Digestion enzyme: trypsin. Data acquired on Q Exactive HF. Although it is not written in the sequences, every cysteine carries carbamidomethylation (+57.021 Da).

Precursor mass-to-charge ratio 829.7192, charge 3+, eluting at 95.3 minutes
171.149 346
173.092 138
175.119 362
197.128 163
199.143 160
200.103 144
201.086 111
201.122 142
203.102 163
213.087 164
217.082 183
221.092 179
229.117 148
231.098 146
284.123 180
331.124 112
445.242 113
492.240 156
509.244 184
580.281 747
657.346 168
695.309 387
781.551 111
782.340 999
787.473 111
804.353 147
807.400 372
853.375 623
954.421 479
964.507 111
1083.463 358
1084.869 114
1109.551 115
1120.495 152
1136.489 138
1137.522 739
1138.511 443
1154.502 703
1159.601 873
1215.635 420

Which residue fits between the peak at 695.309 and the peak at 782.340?
Observed 87.031, residue mass 87.032, matched to serine (S).

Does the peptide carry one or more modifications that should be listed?
Nope.

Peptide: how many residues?
Its length is 23 residues.

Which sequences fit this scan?
1. YGLPYNVTDNPVAETASDAGYNR	secure

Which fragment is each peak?
y1 (175.119), y4 (509.244), y5 (580.281), y6 (695.309), y7 (782.340), y8 (853.375), y9 (954.421), y10 (1083.463), y11 (1154.502), b2 (221.092), b7 (807.400), b10 (1137.522), y11-H2O (1136.489), b10-NH3 (1120.495), int(TA) (173.092), int(PV) (197.128), int(AE) (201.086), int(VT) (201.122), int(ET-CO) (203.102), int(ET-H2O) (213.087), int(TD) (217.082), int(ET) (231.098), int(TDN) (331.124), b10 iso1 (1138.511)

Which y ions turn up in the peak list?
y1, y4, y5, y6, y7, y8, y9, y10 and y11.

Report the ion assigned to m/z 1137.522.
The peak at m/z 1137.522 comes from b10, that is, the first 10 residues (YGLPYNVTDN), charge 1+.

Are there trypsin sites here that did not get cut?
Zero.